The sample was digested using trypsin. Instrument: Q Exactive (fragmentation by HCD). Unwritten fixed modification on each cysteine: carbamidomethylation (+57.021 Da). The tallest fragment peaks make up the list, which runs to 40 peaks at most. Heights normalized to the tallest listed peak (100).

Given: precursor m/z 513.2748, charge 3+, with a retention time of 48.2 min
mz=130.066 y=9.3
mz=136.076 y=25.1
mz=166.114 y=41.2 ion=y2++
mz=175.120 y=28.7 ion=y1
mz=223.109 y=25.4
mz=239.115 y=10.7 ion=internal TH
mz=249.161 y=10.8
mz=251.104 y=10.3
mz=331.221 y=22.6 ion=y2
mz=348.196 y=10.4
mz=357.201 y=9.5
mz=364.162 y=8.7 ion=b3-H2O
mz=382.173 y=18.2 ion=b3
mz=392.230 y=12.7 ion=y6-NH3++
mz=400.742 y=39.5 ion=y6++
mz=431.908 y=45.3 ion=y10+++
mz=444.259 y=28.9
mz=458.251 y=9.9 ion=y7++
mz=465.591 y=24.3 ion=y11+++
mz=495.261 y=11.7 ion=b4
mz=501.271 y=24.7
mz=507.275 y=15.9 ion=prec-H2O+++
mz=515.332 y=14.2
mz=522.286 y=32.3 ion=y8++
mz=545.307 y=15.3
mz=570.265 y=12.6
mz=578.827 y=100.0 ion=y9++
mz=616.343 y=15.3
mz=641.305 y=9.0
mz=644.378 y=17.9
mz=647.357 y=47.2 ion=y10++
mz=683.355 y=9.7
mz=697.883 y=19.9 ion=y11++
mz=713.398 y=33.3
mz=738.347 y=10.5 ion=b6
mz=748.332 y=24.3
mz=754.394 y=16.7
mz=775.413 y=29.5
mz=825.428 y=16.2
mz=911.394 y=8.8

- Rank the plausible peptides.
  - (+42.01)-TTHIQDQILDRR | 99%